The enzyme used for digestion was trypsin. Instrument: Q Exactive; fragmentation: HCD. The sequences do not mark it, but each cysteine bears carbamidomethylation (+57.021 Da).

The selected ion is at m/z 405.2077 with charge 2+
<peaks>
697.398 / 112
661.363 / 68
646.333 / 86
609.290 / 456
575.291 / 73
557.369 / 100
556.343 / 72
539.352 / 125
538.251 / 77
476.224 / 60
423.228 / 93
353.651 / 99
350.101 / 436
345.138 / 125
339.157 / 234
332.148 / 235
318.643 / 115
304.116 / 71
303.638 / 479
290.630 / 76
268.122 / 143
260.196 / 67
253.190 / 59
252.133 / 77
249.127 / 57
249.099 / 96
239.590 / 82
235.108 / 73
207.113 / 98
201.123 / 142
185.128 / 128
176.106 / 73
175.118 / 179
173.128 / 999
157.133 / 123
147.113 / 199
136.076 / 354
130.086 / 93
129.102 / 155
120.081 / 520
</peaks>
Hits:
1. SLADM(+31.99)IK (confidence 0.90)
Monoisotopic mass: 808.4001 Da | Precursor error: +1.0 ppm | Explained intensity: 39% | Bonds covered: 5 of 6
Ions assigned: 129.102 (y1-H2O) | 130.086 (y1-NH3) | 147.113 (y1) | 173.128 (a2) | 201.123 (b2) | 260.196 (y2) | 350.101 (internal ADM(+31.99)) | 423.228 (y3) | 538.251 (y4) | 609.290 (y5)